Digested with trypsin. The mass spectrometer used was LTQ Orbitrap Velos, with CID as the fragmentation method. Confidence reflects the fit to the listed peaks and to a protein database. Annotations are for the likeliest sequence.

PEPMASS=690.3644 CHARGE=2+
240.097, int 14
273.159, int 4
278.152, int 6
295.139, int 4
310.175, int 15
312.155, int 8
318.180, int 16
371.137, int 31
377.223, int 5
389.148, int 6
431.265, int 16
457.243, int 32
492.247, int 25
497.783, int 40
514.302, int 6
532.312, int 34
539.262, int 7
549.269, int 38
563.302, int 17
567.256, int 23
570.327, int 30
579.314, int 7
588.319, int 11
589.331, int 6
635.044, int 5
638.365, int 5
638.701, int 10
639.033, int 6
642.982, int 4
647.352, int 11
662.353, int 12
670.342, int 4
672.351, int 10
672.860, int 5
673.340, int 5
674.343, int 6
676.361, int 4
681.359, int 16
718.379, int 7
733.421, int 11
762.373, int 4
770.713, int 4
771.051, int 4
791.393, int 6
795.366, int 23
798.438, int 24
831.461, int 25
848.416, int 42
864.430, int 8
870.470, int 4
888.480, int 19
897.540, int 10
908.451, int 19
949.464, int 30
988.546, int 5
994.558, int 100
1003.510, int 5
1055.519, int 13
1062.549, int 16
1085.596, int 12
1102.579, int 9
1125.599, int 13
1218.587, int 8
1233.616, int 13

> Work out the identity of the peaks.
278.152,y2
377.223,y3
492.247,y4
549.269,y5
662.353,y6
791.393,y7
848.416,y8
949.464,y9
1062.549,y10
588.319,y11^2
318.180,b3
431.265,b4
532.312,b5
589.331,b6
718.379,b7
831.461,b8
888.480,b9
1003.510,b10
1102.579,b11
1233.616,b12
579.314,y11-18^2
514.302,b5-18
870.470,b9-18
681.359,precursor-18^2

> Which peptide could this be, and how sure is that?
GFILTGQ[Deamidated]LGDVMK - 0.99